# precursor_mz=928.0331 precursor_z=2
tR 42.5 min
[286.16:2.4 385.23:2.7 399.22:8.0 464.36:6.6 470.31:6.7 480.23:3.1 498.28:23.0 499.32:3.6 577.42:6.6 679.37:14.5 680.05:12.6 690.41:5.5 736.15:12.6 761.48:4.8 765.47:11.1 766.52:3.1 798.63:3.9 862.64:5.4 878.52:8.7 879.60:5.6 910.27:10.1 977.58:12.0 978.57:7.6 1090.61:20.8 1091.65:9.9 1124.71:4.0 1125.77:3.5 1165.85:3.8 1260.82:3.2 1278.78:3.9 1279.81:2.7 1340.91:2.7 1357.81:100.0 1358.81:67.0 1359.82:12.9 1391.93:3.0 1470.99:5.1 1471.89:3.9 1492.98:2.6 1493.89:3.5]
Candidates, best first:
- VADVLPGLIDTAILTSTR (confidence 99%)
Mods: none | Elemental formula: C82H143N21O27 | Monoisotopic mass: 1854.0462 Da | Precursor mass error: +2.9 ppm | Measured neutral mass: 1854.052 Da | Stretches of unproven order: V1-D3, P6-L8, S16-R18
Peak labels:
b3: 286.16
b4: 385.23
y4: 464.36
a5: 470.31
b5-H2O: 480.23
b5: 498.28
b5 M+1: 499.32
y13(2+): 679.37
y6: 690.41
y14(2+): 736.15
y7: 761.48
b8: 765.47
b8 M+1: 766.52
y8: 862.64
b9: 878.52
b9 M+1: 879.60
y9: 977.58
y9 M+1: 978.57
y10: 1090.61
y10 M+1: 1091.65
b12: 1165.85
b13: 1278.78
b13 M+1: 1279.81
y13-NH3: 1340.91
y13: 1357.81
y13 M+1: 1358.81
b14: 1391.93
y14: 1470.99
y14 M+1: 1471.89
b15: 1492.98

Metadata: Species: Mycobacterium tuberculosis variant bovis BCG. Experimental condition: strain: BCG; material: membrane vesicles; extract: SDS-PAGE in-gel tryptic digest. The digesting enzyme was trypsin. Data were collected on LTQ Orbitrap Velos Pro. MS2 resolution: low (0.5 m/z tolerance).